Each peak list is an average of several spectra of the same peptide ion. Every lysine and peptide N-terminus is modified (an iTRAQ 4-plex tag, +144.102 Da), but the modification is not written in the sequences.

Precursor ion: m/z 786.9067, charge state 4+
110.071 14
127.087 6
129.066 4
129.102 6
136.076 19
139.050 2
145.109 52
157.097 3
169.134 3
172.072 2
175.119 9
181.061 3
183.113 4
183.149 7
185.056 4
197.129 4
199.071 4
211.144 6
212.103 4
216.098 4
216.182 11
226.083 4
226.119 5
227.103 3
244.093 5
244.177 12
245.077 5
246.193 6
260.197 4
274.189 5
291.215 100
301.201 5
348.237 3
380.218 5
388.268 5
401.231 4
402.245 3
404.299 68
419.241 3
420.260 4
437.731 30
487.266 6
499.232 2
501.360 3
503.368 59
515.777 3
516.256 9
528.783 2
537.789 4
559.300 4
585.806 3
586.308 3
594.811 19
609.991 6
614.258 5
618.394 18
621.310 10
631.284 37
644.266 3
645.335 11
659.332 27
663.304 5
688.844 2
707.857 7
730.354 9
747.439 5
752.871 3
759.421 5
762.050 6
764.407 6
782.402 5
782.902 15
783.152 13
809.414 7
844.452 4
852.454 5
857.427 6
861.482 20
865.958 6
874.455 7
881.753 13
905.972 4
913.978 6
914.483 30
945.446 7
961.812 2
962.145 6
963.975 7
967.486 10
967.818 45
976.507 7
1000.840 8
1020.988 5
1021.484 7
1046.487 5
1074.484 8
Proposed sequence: VPFRDDVTNEPLIQREDDNEDVLK
Estimated confidence: confident, 99%
Other candidates: -
Modifications: only the fixed ones; Molecular formula: C130[13C]6H218N36[15N]2O47; Calculated mass: 3143.5979 Da; Intensity explained: 71%; Bond coverage: 18 of 23; Protein's organism: Plasmodium falciparum; Residues the ladder does not order: P2-D5, R15-D17
Peak assignments: 291.215 [y1], 404.299 [y2], 503.368 [y3], 145.109 [intact tag], 967.818 [y23^3], 631.284 [int(PFRDD)], 914.483 [y14^2], 437.731 [b6^2], 659.332 [b10^2], 861.482 [y6], 594.811 [b9^2], 618.394 [y4], 244.177 [b1], 216.182 [a1], 730.354 [int(PFRDDV)], 516.256 [int(PFRD)], 874.455 [b6], 809.414 [y12^2], 707.857 [b11^2], 183.149 [int(PL-28)], 976.507 [y7], 609.991 [y14^3], 764.407 [b12^2], 211.144 [int(PL)], 762.050 [b18^3], 487.266 [b7^2], 865.958 [y13^2], 857.427 [b6-17], 274.189 [y1-17], 747.439 [y5], 759.421 [b5], 245.077 [int(ED)], 380.218 [b5^2], 782.402 [precursor-18^4], 244.093 [int(NE)], 216.098 [int(TN)], 537.789 [b8^2], 401.231 [int(PFR)], 905.972 [y14-17^2], 226.083 [int(NE-18)], 844.452 [y6-17], 227.103 [int(EP)], 586.308 [b9-18^2 iso1], 585.806 [b9-18^2], 752.871 [y11^2], 688.844 [y10^2], 528.783 [b8-18^2]

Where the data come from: The sample derives from Plasmodium falciparum. The method of fragmentation was HCD.